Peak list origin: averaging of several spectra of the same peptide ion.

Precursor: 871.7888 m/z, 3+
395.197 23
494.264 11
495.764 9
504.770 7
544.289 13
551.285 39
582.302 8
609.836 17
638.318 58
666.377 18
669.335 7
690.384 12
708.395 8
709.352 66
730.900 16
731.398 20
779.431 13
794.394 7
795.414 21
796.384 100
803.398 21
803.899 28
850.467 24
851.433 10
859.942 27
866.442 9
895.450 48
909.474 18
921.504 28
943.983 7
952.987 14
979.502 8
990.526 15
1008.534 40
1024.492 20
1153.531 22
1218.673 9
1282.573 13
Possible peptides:
1. VIHTASVAAASPLLEEEVSASGVGYR - almost certain, 99%
Elemental formula: C114H185N31O39; Theoretical neutral mass: 2612.3446 Da; Share of listed intensity explained: 97%; Backbone bonds with an ion: 16 of 25; Order not fixed by the main ion series: V1-V7, P12-L13, G24-R26
Peak identities: 796.384 is y8, 709.352 is y7, 638.318 is y6, 895.450 is y9, 1008.534 is b11, 551.285 is y5, 803.899 is y15++ isotope, 921.504 is b10, 859.942 is b17++, 850.467 is b9, 395.197 is y3, 1153.531 is y11, 803.398 is y15++, 795.414 is b16++, 1024.492 is y10, 731.398 is b15++ isotope, 666.377 is b14++, 909.474 is b18++, 609.836 is b13++, 730.900 is b15++, 990.526 is b11-H2O, 952.987 is b19++, 544.289 is b12-H2O++, 779.431 is b8, 1282.573 is y12, 690.384 is b7-H2O, 494.264 is y4, 495.764 is b11-H2O++, 1218.673 is b13, 708.395 is b7, 582.302 is int(PLLEE), 979.502 is b20-H2O++, 504.770 is b11++, 943.983 is b19-H2O++, 794.394 is y15-H2O++

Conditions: Material from Zea mays was analysed. Fragmentation was done with CID.